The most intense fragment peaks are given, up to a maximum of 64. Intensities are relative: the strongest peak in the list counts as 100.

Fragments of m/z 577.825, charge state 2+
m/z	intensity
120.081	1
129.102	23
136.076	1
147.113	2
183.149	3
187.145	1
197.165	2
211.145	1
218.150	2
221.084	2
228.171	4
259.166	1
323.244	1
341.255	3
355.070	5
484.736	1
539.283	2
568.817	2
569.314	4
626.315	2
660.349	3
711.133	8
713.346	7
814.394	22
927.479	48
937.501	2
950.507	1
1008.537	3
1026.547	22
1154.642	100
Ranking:
  KVITSSSSFAK | 0.99
PTMs: none
Share of listed intensity explained: 89%
Taxon: Homo sapiens
Assignments:
120.081 Imm-F
129.102 y1-H2O
147.113 y1
211.145 b2-NH3
218.150 y2
228.171 b2
323.244 b3-H2O
341.255 b3
539.283 y5
568.817 parent-H2O++
569.314 parent-NH3++
626.315 y6
713.346 y7
814.394 y8
927.479 y9
937.501 b9
1008.537 b10
1026.547 y10
1154.642 parent

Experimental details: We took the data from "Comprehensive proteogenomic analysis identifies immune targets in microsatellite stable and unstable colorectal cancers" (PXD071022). The sample under study is from Homo sapiens. Sample conditions: material: primary tumor tissue (colon); clinical group: colorectal adenocarcinoma; extract: HLA class I peptides (W6/32 immunoprecipitation). Digestion enzyme: none used. Analysis was carried out on Orbitrap Ascend.